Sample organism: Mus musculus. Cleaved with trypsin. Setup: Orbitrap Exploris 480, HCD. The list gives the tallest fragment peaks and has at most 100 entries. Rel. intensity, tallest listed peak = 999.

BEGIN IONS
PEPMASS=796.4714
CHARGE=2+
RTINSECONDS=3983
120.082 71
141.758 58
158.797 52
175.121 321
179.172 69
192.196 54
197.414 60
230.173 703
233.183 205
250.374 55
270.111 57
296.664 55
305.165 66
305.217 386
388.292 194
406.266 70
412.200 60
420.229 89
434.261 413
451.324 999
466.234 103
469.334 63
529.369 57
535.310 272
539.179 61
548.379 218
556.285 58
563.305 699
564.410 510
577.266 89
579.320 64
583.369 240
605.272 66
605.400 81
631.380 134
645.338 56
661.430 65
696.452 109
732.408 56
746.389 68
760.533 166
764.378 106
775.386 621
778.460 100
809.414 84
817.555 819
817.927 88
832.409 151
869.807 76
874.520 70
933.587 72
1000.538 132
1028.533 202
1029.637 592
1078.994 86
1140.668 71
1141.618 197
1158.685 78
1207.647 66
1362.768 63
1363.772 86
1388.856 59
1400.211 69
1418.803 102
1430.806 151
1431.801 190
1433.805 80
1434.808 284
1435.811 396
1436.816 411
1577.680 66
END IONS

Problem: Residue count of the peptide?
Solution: Number of residues: 9.

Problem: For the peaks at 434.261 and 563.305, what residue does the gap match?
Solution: Subtraction gives 129.044, which matches the residue mass of glutamate (E) (129.043).

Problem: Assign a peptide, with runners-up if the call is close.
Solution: {"[+304.2071]-EEPDGPVLK[+304.2071]": "99%"}

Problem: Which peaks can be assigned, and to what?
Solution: y(1) 451.32 | y(2) 564.41 | y(4) 760.53 | y(5) 817.56 | y(7) 1029.64 | y(8) 1158.69 | b(1) 434.26 | b(2) 563.31 | b(4) 775.39 | b(5) 832.41 | b(7) 1028.53 | b(8) 1141.62 | y(8)-18 1140.67 | a(1) 406.27 | a(2) 535.31 | a(7) 1000.54 | PDG internal 270.11 | PDGPV internal 466.23 | PDGPVL internal 579.32 | whole tag 305.22

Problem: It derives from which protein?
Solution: Zinc finger MIZ domain-containing protein 2 (Zmiz2, Q8CIE2), residues 693 to 701.

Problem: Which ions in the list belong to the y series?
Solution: y1, y2, y4, y5, y7 and y8.

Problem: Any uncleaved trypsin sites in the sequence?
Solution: Missed cleavages: none.

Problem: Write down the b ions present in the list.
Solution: b1, b2, b4, b5, b7 and b8.